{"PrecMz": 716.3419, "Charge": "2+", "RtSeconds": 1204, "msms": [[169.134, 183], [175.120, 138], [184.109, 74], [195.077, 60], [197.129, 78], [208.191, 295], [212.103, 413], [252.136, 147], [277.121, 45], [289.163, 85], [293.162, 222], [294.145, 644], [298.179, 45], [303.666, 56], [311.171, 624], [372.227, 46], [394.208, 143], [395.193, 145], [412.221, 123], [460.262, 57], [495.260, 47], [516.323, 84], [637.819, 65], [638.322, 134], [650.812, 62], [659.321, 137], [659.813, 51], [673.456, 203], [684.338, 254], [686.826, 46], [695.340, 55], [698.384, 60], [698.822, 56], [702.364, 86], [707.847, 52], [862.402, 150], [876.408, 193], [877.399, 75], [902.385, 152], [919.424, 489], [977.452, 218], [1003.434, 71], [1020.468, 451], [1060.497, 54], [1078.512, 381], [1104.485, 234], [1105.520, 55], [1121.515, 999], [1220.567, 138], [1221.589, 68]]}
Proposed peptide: NPVTTGC(cam)NQK(carb)NR
Confidence: fairly confident, 90%
Molecular formula: C55H94N22O21S | Precursor mass error: +0.5 ppm | Share of listed intensity explained: 69% | Cleavages seen: 10 of 11 | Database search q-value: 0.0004 | Observed mass: 1430.669 Da | Order not fixed by the main ion series: N8-Q9
Ions assigned:
175.120	y1
289.163	y2
460.262	y3
702.364	y5
862.402	y6
919.424	y7
1020.468	y8
1121.515	y9
1220.567	y10
659.321	y11^2+
212.103	b2
311.171	b3
412.221	b4
902.385	y7-NH3
1003.434	y8-NH3
1104.485	y9-NH3
650.812	y11-NH3^2+
195.077	b2-NH3
293.162	b3-H2O
294.145	b3-NH3
394.208	b4-H2O
395.193	b4-NH3
495.260	b5-H2O
184.109	a2
169.134	int. PV-CO
197.129	int. PV
298.179	int. PVT

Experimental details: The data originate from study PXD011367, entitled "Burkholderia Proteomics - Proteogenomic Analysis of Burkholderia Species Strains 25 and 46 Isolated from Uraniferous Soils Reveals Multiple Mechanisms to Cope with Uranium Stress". Sampled organism(s): Burkholderia sp. H5.7(2011). The sample: strain: SRS-46; genome: SAMN08567954; material: cells; treatment: uranyl nitrate; dose: 1000 µM uranium; time: 1 day; medium: 4 M medium with 0.04% yeast extract. Digestion enzyme: trypsin. Measurements were performed with Q Exactive as the instrument.